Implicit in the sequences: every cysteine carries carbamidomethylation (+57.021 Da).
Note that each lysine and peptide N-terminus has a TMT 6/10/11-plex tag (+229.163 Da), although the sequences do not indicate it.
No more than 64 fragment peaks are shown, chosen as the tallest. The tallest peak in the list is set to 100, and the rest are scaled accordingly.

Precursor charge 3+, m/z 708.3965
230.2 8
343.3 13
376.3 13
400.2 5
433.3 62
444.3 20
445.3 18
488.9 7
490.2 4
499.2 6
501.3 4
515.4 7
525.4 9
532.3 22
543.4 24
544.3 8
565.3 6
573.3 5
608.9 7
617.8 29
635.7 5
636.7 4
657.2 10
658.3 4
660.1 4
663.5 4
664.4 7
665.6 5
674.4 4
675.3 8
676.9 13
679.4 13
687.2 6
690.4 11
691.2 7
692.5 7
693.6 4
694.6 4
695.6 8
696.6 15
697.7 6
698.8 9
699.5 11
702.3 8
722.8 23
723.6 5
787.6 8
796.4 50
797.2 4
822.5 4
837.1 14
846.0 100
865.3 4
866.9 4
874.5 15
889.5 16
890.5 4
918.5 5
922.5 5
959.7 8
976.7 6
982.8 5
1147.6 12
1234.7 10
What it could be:
* MIVESETQSPLFVGK, 0.99
PTMs: only the fixed ones | Chemical formula: C90[13C]8H161N19[15N]2O28S | Matched intensity: 57% | Cleavages seen: 8 of 14 | Source protein: Alpha-1-antiproteinase (Serpina1, P17475) | Residues: 391-405 | Species: Rattus norvegicus | Specificity: one end was not made by the enzyme | Order taken from the database: M1-V3, E4-E6, T7-Q8, P10-L11
Matched peaks: y1 376.3, y2 433.3, y3 532.3, y4 679.4, y6 889.5, y7 976.7, y7^2+ 488.9, b3 573.3, b6 918.5, b8 1147.6, b9 1234.7, b9^2+ 617.8, b11^2+ 722.8, b12^2+ 796.4, b13^2+ 846.0, b14^2+ 874.5, y3-NH3 515.4, b7-H2O^2+ 501.3, b8-H2O^2+ 565.3, b9-H2O^2+ 608.9, b13-H2O^2+ 837.1, a4 674.4, y6 isotope 890.5

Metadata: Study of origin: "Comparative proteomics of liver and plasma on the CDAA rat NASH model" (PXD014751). The analysed material came from Rattus norvegicus. Sample details: strain: Han Wistar (RjHan:WI); time: 12 weeks on diet; diet: CDAA and CSAA animals mixed in one TMT plex. The peptides come from proteins digested with trypsin. Setup: Orbitrap Fusion Lumos, CID. Fragment m/z values are accurate only to about 0.5.